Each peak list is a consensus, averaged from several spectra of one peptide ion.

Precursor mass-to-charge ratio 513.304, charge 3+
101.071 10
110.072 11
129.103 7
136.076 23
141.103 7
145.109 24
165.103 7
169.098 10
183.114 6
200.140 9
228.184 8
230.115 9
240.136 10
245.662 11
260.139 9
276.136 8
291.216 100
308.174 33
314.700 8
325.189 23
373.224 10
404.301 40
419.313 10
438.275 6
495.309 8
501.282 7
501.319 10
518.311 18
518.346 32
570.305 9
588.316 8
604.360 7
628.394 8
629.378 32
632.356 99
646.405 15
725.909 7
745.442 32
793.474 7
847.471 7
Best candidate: [iTRAQ4plex]-YPINIFQNLK[iTRAQ4plex]
Probability: 0.99
Modifications: an iTRAQ 4-plex tag on the N-terminus and an iTRAQ 4-plex tag on K10
Theoretical neutral mass: 1536.8908 Da
Backbone bonds with an ion: 8 of 9
Residues whose order the peaks leave open: P2-I3
Fragment annotation: 101.07 [immonium Q] | 136.08 [immonium Y] | 145.11 [whole tag] | 276.14 [internal FQ] | 291.22 [y(1)+] | 308.17 [b(1)+] | 325.19 [internal PIN] | 404.30 [y(2)+] | 438.28 [internal PINI] | 501.32 [y(3)-NH3+] | 518.31 [b(3)+] | 518.35 [y(3)+] | 604.36 [a(4)+] | 628.39 [y(4)-H2O+] | 629.38 [y(4)-NH3+] | 632.36 [b(4)+] | 646.41 [y(4)+] | 745.44 [b(5)+] | 793.47 [y(5)+]

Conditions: The sample analysed here came from Plasmodium falciparum. Ion dissociation was performed by HCD.